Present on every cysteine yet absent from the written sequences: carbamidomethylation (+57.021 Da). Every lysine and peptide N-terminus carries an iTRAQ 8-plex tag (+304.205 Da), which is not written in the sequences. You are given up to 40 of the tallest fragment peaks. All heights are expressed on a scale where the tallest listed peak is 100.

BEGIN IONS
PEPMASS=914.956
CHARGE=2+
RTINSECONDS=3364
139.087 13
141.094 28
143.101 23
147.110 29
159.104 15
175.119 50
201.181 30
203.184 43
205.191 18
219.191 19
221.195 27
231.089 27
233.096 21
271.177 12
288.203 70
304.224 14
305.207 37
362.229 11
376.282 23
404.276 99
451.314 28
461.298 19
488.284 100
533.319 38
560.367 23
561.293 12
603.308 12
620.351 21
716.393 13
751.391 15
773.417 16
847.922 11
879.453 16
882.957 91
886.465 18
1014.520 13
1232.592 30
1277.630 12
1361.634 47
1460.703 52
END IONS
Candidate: VESMQSM[Oxidation]LDAEIR
Conf.: confident
Matched intensity: 57%
Backbone bonds with an ion: 10 of 12
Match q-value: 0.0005
Specificity: one end was not made by the enzyme
Annotation: y4 488.28; b1 404.28; precursor-CH4SO++ 882.96; y2 288.20; y1 175.12; y12-CH4SO 1361.63; b2 533.32; y11-CH4SO 1232.59; a1 376.28; b3 620.35; y8-CH4SO 886.47; b5 879.45; b4 751.39; y9-CH4SO 1014.52; y6 716.39; y5 603.31; y2-NH3 271.18; b9-CH4SO 1277.63

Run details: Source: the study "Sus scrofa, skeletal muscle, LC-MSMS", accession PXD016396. The sample was obtained from Sus scrofa domesticus. The sample: run type: fraction series; strain: Duroc x Landrace x Large White crossbred; material: longissimus dorsi skeletal muscle; multiplexed diets: control (1.31% lysine), lysine deficiency (0.83% lysine), lysine rescue, pooled reference; fraction: 10. Proteins were digested with trypsin. Acquisition: HCD on Orbitrap Fusion.